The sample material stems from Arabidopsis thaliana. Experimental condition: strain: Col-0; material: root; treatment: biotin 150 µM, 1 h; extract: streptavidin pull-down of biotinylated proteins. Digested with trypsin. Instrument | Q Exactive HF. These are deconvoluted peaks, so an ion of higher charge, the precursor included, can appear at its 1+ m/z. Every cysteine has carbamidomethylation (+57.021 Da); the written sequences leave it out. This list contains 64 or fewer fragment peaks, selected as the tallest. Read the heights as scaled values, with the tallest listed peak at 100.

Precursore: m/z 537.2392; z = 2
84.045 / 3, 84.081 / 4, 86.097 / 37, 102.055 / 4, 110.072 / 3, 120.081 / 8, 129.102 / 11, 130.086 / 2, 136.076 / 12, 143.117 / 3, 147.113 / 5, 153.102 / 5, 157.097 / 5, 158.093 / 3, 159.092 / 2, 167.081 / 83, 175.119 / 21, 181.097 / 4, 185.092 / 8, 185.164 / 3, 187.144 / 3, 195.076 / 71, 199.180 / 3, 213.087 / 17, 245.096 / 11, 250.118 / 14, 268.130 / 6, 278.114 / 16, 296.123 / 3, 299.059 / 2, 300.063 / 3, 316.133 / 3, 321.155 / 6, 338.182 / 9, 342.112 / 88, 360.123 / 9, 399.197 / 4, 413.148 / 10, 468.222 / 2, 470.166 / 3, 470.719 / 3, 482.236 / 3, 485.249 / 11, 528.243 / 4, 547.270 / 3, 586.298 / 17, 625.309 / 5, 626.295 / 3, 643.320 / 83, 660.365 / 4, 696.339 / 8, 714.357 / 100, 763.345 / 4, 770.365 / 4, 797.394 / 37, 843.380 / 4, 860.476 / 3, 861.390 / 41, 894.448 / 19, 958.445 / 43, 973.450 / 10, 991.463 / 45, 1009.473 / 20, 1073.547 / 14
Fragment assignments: 120.081 = immonium F; 136.076 = immonium Y; 158.093 = y1-NH3; 175.119 = y1; 185.092 = a2; 195.076 = b2-H2O; 213.087 = b2; 245.096 = internal PM[Oxidation]; 296.123 = b3-CH4SO; 316.133 = internal PM[Oxidation]A; 321.155 = y2-NH3; 338.182 = y2; 342.112 = b3-H2O; 360.123 = b3; 413.148 = b4-H2O; 468.222 = y3-NH3; 470.166 = b5-H2O; 470.719 = y8-H2O 2+; 485.249 = y3; 586.298 = y4; 625.309 = y5-H2O; 626.295 = y5-NH3; 643.320 = y5; 696.339 = y6-H2O; 714.357 = y6; 797.394 = y7-CH4SO; 843.380 = y7-H2O; 861.390 = y7; 894.448 = y8-CH4SO; 958.445 = y8
Putative peptide: [Formyl]-SPM[Oxidation]AGTFYR
Reliability: uncertain, 55%
Lower-ranked matches: S[Formyl]PM[Oxidation]AGTFYR - outside chance, 35%
The doubt is over which residue is modified.